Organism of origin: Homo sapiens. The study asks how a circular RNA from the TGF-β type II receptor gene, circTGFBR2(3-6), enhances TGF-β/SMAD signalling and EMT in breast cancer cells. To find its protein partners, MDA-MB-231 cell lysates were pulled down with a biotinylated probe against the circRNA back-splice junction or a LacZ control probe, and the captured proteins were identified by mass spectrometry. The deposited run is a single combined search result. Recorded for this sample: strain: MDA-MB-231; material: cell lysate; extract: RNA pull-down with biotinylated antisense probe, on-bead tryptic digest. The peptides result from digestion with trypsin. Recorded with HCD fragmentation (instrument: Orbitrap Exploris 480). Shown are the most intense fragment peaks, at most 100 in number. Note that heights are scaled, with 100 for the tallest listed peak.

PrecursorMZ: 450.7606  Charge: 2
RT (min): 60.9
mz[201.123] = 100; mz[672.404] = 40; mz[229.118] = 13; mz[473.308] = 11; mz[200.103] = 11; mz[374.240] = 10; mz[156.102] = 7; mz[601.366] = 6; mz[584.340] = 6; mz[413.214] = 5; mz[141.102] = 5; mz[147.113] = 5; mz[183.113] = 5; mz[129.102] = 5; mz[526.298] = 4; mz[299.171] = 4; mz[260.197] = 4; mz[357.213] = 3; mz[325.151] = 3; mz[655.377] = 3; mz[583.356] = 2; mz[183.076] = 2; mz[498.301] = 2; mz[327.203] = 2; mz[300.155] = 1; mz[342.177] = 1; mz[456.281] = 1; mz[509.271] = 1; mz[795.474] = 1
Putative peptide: LDANLNIK
ID confidence: 0.99
Elemental formula: C39H69N11O13 | Theoretical neutral mass: 899.5076 Da | Precursor mass error: -1.1 ppm | Intensity explained: 79% | Backbone bonds with an ion: 5 of 7 | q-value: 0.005 | Organism: Homo sapiens | Measured neutral mass: 899.507 Da | Order not fixed by the main ion series: L1-D2, N4-L5
Peak annotations: 147.11 [y1] | 260.20 [y2] | 374.24 [y3] | 601.37 [y5] | 672.40 [y6] | 229.12 [b2] | 300.16 [b3] | 129.10 [y1-18] | 357.21 [y3-17] | 584.34 [y5-17] | 655.38 [y6-17] | 509.27 [b5-18] | 201.12 [a2] | 299.17 [internal ANL] | 342.18 [internal NLN] | 413.21 [internal ANLN]